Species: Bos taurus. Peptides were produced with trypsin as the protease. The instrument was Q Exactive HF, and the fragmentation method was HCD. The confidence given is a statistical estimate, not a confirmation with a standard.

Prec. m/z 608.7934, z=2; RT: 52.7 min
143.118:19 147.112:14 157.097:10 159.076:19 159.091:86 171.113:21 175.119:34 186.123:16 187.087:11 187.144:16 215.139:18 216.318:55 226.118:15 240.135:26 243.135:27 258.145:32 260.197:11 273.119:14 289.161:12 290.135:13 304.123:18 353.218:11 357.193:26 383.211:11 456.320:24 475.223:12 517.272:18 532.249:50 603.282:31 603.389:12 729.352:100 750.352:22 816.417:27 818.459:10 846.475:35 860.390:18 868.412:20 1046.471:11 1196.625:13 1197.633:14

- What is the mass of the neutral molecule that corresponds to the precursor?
  The expression (m/z − 1.00728) × 2 evaluates to 1215.572 Da.

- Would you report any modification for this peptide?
  None.

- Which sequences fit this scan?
  * AVWMPDVENR, very high, 99%

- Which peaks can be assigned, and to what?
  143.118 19 a2+
147.112 14 none
157.097 10 none
159.076 19 none
159.091 86 Imm-W
171.113 21 b2+
175.119 34 y1+
186.123 16 none
187.087 11 none
187.144 16 none
215.139 18 none
216.318 55 none
226.118 15 none
240.135 26 none
243.135 27 none
258.145 32 none
260.197 11 none
273.119 14 none
289.161 12 y2+
290.135 13 none
304.123 18 none
353.218 11 none
357.193 26 b3+
383.211 11 none
456.320 24 none
475.223 12 none
517.272 18 y4+
532.249 50 none
603.282 31 none
603.389 12 none
729.352 100 y6+
750.352 22 none
816.417 27 none
818.459 10 none
846.475 35 none
860.390 18 y7+
868.412 20 none
1046.471 11 y8+
1196.625 13 none
1197.633 14 none
Likely also present: SANVNEFPVLK, charge 2, m/z 609.33; its peaks: 147.11 is y1+ | 159.08 is b2+ | 260.20 is y2+ | 273.12 is b3+ | 456.32 is y4+ | 603.39 is y5+ | 846.48 is y7+